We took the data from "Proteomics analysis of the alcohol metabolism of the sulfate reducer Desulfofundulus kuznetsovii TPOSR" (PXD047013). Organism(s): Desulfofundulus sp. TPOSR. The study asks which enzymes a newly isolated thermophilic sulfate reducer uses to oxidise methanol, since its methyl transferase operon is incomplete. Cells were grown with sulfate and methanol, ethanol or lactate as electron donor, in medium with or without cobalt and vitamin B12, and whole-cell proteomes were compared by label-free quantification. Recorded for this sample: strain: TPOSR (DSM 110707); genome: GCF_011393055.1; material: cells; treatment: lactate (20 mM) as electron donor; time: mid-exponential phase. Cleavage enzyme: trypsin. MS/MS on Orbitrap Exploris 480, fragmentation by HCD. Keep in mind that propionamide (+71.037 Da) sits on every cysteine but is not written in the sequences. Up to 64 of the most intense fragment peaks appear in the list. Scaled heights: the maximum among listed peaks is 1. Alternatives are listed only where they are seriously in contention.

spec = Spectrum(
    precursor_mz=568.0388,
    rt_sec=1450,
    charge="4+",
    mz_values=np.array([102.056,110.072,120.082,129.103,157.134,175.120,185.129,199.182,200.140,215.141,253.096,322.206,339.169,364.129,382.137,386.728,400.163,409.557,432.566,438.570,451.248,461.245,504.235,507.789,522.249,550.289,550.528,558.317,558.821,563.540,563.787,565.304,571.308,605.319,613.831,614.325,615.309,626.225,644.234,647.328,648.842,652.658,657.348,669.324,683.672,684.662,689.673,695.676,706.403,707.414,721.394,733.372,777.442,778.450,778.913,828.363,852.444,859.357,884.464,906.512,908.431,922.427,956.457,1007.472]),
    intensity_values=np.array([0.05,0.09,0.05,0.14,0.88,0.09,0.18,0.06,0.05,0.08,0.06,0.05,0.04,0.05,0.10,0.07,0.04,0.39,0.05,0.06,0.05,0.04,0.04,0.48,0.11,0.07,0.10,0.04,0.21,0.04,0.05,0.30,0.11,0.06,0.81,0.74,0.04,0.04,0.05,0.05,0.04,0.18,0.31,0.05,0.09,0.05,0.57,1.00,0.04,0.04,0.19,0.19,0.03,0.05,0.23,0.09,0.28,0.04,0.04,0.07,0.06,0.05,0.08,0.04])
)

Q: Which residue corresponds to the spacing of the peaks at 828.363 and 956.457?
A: The match is lysine (K): gap 128.094, residue mass 128.095.

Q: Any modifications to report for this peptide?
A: None to report.

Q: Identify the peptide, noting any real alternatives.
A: AIEDHFDKSPDLEEQLRAR (near certain, 99%)

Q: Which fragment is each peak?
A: y1 +R = 175.120, y5 2+ = 322.206, y5 3+ = 215.141, y6 2+ +E = 386.728, y7 2+ +E = 451.248, y8 2+ +L = 507.789, y9 2+ +D = 565.304, y10 2+ +P = 613.831, y10 3+ = 409.557, y11 2+ +S = 657.348, y11 3+ = 438.570, y12 2+ +K = 721.394, y13 2+ +D = 778.913, y14 2+ +F = 852.444, y15 3+ +H = 614.325, y16 3+ +D = 652.658, y17 3+ +E = 695.676, y18 3+ +I = 733.372, b2 +AI = 185.129, b7 = 828.363, b8 +K = 956.457, b9 2+ +S = 522.249, y7-NH3 = 884.464, y10-NH3 2+ = 605.319, y11-NH3 2+ = 648.842, a2 = 157.134, p-H2O 4+ = 563.540, p-NH3 4+ = 563.787, internal DH = 253.096, internal EDH-H2O = 364.129, internal EDH = 382.137, internal DHF = 400.163, immonium E = 102.056, immonium H = 110.072, immonium F = 120.082

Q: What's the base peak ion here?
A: m/z 695.676 is y17 3+: the last 17 residues (EDHFDKSPDLEEQLRAR), charge 3+.

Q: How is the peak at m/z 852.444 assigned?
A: The identity of the m/z 852.444 peak is y14 2+: the last 14 residues (FDKSPDLEEQLRAR), charge 2+.

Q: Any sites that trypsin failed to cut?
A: Missed after K8 and R17; count 2.